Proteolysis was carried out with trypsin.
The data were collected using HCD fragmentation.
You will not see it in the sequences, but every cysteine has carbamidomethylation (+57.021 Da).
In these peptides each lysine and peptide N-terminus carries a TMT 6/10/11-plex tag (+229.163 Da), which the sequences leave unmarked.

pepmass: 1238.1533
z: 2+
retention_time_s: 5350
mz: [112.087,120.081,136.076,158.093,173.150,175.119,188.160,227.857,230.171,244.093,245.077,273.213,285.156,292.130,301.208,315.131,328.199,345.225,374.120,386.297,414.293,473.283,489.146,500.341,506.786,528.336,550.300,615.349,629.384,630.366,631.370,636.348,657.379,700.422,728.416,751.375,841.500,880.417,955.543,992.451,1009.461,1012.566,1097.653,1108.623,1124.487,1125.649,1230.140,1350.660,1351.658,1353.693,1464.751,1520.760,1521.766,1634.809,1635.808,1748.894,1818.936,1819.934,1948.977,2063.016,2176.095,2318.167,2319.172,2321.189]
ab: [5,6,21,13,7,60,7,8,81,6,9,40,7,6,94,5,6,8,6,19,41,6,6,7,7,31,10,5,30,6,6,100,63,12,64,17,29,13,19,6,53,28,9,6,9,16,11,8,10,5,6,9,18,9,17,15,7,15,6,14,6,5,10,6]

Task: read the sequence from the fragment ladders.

For precursor m/z 1238.1533 and charge 2+: neutral mass 2474.292 Da.

y ladder, read from the C-terminal end, beginning with water plus a proton (19.018):
y1 175.119: +156.101 = R
y3 345.225: +170.106 = a gap that may be A + V, or G + L/I (this step gives no order)
y4 473.283: +128.058 = Q
y5 636.348: +163.065 = Y
y6 751.375: +115.027 = D
y7 880.417: +129.042 = E
y8 1009.461: +129.044 = E
y9 1124.487: +115.026 = D
y11 1350.660: +226.173 = a mass that would fit L/I + L/I
y13 1520.760: +170.100 = a gap that may be A + V, or G + L/I (this step gives no order)
y14 1634.809: +114.049 = N
y16 1818.936: +184.127 = a gap that may be A + L/I (this step gives no order)
MH+ minus the last y ion: 656.36 = a gap, not read here

The b ladder begins at 1.007 (a proton) and is read from the N-terminus:
b1 301.208: +300.201 = A with the terminal +229.16
b2 414.293: +113.085 = L/I
b3 528.336: +114.043 = N
b4 657.379: +129.043 = E
b5 728.416: +71.037 = A
b6 841.500: +113.084 = L/I
b7 955.543: +114.043 = N
b8 1012.566: +57.023 = G
b9 1125.649: +113.083 = L/I

Reading, N- to C-terminus: ALNEALNGL{226.173}DEEDYQ{170.106}R (unresolved stretches are given as masses). I and L are not distinguished.

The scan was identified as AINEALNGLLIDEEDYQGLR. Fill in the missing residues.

Gap 226.173 -> LI (226.168)
Gap 170.106 -> GL (170.106)
The whole peptide comes to 2474.286 Da, against 2474.292 measured.

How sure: 99%
Annotation: 636.348 (y5); 301.208 (b1); 230.171 (whole tag); 728.416 (b5); 657.379 (b4); 175.119 (y1); 1009.461 (y8); 414.293 (b2); 273.213 (a1); 528.336 (b3); 629.384 (a4); 841.500 (b6); 1012.566 (b8); 136.076 (immonium Y); 955.543 (b7); 386.297 (a2); 751.375 (y6); 1635.808 (y14 13C); 1125.649 (b9); 158.093 (y1-NH3); 880.417 (y7); 700.422 (a5); 1351.658 (y11 13C); 1124.487 (y9); 1634.809 (y14); 1520.760 (y13); 1097.653 (a9); 245.077 (int(DE)); 345.225 (y3); 1350.660 (y11); 285.156 (int(LNG)); 500.341 (a3); 1818.936 (y16); 244.093 (int(NE)); 473.283 (y4); 328.199 (y3-NH3); 374.120 (int(DEE)); 489.146 (int(DEED)); 292.130 (int(YQ)); 1108.623 (b9-NH3); 315.131 (int(NEA)); 112.087 (immonium R-NH3)